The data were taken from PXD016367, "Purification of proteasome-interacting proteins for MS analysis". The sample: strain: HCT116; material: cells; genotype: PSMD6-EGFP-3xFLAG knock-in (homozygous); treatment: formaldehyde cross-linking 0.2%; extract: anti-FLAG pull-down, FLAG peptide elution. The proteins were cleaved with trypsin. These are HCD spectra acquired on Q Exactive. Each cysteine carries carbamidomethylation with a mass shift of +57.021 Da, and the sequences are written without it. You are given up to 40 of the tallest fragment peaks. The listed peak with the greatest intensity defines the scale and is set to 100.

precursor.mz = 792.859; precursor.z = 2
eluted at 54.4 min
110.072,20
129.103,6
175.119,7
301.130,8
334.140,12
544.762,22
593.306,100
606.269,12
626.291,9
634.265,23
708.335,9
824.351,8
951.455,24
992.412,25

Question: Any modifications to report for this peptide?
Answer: Modifications to report: none.

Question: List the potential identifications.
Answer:
* FGEYHKDDPSSFR, probability 99%

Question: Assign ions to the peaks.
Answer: 110.072 (imm. H), 175.119 (y1), 301.130 (internal-YH), 334.140 (b3), 544.762 (y9++), 593.306 (y5), 606.269 (a5), 626.291 (y10++), 634.265 (b5), 708.335 (y6), 951.455 (y8), 992.412 (b8)

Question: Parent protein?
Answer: Protein transport protein Sec23A (SEC23A, Q15436), residues 557 to 569.

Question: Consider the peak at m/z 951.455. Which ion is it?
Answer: The peak at m/z 951.455 is the ion y8, which here means the last 8 residues (KDDPSSFR), charge 1+.